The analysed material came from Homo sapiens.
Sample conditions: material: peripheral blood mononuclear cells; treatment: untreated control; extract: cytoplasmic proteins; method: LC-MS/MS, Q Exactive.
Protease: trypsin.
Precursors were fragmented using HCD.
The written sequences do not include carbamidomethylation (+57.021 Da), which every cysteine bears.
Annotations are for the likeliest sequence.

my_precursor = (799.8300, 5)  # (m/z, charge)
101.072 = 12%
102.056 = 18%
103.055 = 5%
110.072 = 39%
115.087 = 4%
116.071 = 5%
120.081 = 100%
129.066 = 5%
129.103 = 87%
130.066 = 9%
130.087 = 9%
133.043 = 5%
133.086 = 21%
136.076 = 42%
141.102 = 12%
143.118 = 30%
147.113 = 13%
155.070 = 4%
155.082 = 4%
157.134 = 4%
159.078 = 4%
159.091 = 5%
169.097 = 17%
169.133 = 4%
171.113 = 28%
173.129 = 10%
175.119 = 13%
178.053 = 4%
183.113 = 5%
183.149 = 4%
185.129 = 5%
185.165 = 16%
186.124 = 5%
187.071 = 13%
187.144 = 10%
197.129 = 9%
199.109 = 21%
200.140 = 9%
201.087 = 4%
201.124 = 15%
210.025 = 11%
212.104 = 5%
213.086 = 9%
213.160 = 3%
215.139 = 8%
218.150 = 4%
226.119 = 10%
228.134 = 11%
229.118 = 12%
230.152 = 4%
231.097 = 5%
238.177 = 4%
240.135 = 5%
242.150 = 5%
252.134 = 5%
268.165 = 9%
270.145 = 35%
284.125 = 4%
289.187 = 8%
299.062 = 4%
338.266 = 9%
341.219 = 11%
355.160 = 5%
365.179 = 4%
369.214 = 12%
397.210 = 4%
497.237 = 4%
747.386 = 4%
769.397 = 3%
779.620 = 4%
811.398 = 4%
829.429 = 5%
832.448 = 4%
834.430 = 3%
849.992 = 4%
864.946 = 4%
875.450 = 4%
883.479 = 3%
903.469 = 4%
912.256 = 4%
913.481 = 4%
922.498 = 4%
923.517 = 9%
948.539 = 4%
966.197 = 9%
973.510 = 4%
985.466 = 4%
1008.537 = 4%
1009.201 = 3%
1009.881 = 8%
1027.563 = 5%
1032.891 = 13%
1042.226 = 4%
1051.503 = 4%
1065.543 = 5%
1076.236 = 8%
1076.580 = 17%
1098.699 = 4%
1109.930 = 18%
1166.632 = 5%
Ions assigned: 147.113 (y1) | 218.150 (y2) | 289.187 (y3) | 1098.699 (y10) | 966.197 (y25+++) | 1009.201 (y26+++) | 1032.891 (y27+++) | 199.109 (b2) | 270.145 (b3) | 369.214 (b4) | 769.397 (b8) | 129.103 (y1-H2O) | 130.087 (y1-NH3) | 200.140 (y2-H2O) | 201.124 (y2-NH3) | 252.134 (b3-H2O) | 171.113 (a2) | 242.150 (a3) | 341.219 (a4) | 101.072 (imm(Q)) | 102.056 (imm(E))
Assignment: TPAVEGLTEAEEEELRAELTKVEEEIVTLRQVLAAK picked at isotope +1
Confidence: very likely
Other possibilities: n/a
Matched intensity: 32%
Cleavages seen: 11 of 35
Source protein: Tumor protein D54 (TPD52L2, O43399)
Location: 35-70
Protein's organism: Homo sapiens